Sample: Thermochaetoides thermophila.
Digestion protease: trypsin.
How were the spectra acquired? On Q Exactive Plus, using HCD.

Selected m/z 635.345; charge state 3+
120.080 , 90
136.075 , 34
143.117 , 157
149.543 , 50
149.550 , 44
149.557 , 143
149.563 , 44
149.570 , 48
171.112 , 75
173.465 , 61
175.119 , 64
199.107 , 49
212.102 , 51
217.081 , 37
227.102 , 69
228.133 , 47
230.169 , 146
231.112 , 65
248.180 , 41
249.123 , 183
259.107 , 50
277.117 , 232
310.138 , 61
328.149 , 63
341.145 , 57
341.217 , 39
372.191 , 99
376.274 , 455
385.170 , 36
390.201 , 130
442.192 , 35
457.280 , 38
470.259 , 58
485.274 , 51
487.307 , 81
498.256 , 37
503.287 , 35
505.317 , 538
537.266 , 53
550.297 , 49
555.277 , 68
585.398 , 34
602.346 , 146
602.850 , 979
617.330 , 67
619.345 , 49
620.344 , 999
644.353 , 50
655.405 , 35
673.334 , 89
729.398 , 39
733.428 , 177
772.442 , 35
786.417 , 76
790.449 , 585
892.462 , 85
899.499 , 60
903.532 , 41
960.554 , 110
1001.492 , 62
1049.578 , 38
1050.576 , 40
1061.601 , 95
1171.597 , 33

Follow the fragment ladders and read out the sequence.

Precursor: m/z 635.345; charge: 3+; neutral mass: 1903.013 Da.

Stepping through the y ions from the C-terminus, beginning from water plus a proton (19.018):
y1 376.274: +357.256 = K(+229.16)
y2 505.317: +129.043 = E
y3 620.344: +115.027 = D
y4 733.428: +113.084 = L/I
y5 790.449: +57.021 = G
y6 903.532: +113.083 = L/I
y7 960.554: +57.022 = G
y8 1061.601: +101.047 = T
From the final y ion to the whole peptide (MH+): 842.42 = a gap, not read here

Series: b; read from: N-terminus; start: a proton (1.007):
b2 277.117: +276.110 = a gap (could be E + F, in either order)
b3 390.201: +113.084 = L/I
b4 503.287: +113.086 = L/I
b5 617.330: +114.043 = N
b ion 1001.492: +384.162 = a gap, not read here
b ion 1171.597: +170.105 = a gap (could be A + V, or G + L/I, in either order)

Across the two ladders, b 617.330 to the complement of y 1061.601: 226.10 = a gap (could be E + P, in either order)

Reading, N- to C-terminus: <gap 276.110>LLN<gap 226.10>TGLGLDEK(+229.16) (unresolved stretches are given as masses). Read L as L or I.

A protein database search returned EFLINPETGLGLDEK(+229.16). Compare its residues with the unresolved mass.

EF weighs 276.111, for the gap of 276.110.
PE weighs 226.095, for the gap of 226.10.
Calculated mass 1903.014 Da; observed 1903.013 Da.

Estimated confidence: 99%
Fragment matches: 120.080 immonium F | 143.117 int GL-CO | 171.112 int GL | 199.107 int PE-CO | 212.102 int NP | 227.102 int PE | 228.133 int IN | 230.169 tag ion | 249.123 a2 | 259.107 b2-H2O | 277.117 b2 | 310.138 int PET-H2O | 328.149 int PET | 341.145 int NPE | 341.217 int LIN | 372.191 b3-H2O | 376.274 y1 | 385.170 int PETG | 390.201 b3 | 442.192 int NPET | 485.274 b4-H2O | 487.307 y2-H2O | 498.256 int PETGL | 503.287 b4 | 505.317 y2 | 555.277 int PETGLG | 617.330 b5 | 620.344 y3 | 644.353 y10++ | 733.428 y4 | 772.442 y5-H2O | 790.449 y5 | 903.532 y6 | 960.554 y7 | 1001.492 b9 | 1061.601 y8 | 1171.597 b11